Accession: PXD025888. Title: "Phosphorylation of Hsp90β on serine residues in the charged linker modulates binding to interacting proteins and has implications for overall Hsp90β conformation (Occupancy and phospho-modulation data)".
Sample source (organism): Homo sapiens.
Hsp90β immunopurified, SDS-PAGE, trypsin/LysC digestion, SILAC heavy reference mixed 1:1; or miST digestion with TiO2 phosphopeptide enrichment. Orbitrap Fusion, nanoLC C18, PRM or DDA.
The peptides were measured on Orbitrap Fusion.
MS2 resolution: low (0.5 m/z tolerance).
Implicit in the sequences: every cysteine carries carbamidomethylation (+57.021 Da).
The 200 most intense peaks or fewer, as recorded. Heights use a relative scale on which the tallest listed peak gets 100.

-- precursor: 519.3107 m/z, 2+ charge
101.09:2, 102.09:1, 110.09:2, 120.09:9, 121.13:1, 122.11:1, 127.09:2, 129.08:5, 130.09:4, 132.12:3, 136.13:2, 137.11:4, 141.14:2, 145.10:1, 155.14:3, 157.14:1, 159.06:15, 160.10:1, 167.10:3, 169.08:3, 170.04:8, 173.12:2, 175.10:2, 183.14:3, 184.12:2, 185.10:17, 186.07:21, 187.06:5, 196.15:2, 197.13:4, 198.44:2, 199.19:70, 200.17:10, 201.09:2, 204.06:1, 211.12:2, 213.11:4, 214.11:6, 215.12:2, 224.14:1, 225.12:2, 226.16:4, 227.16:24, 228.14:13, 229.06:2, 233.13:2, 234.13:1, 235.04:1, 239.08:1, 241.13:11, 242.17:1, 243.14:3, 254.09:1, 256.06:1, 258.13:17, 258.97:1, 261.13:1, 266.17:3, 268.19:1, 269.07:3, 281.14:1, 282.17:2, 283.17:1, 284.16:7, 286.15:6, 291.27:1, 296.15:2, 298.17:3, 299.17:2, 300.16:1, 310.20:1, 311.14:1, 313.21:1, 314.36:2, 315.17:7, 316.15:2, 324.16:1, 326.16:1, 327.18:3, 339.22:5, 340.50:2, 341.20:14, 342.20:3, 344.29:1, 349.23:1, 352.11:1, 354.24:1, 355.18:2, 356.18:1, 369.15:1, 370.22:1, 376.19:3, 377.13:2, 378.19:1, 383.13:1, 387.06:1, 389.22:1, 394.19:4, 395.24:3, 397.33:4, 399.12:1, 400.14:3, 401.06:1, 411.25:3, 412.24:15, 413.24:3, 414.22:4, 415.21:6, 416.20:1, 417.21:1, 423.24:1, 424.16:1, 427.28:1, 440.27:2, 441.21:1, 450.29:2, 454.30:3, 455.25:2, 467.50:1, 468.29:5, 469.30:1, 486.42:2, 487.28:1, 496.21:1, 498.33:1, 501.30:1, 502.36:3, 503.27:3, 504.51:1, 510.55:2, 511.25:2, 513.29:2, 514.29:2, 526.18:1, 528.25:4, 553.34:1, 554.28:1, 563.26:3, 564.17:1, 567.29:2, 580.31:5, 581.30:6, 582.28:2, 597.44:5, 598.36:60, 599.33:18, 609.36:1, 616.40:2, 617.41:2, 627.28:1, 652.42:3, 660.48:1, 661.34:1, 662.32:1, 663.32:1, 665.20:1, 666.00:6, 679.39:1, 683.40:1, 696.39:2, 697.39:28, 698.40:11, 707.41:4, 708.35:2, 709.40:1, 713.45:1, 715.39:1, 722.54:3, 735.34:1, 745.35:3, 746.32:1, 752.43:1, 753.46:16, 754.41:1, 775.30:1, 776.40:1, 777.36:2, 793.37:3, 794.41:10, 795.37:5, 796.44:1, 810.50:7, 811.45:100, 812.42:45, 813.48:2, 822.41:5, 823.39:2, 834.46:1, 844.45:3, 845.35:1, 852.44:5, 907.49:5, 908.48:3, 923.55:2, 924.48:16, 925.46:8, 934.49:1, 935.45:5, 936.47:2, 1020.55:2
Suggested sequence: LLNVWQVR(+10)
Posterior probability: 99%
Runners-up: -
PTMs: a heavy SILAC label on R8 | Chemical formula: C42[13C]6H78N10[15N]4O11 | Calculated mass: 1036.6057 Da | Bonds covered: 7 of 7 | Species: Homo sapiens | Precursor neutral mass: 1036.607 Da
Peaks accounted for:
185.10: y1
284.16: y2
412.24: y3
598.36: y4
697.39: y5
811.45: y6
924.48: y7
227.16: b2
341.20: b3
167.10: y1-18
266.17: y2-18
394.19: y3-18
581.30: y4-17
794.41: y6-17
907.49: y7-17
199.19: a2
159.06: W immonium
413.24: y3+i
582.28: y4-17+i
599.33: y4+i
698.40: y5+i
795.37: y6-17+i
812.42: y6+i
908.48: y7-17+i
925.46: y7+i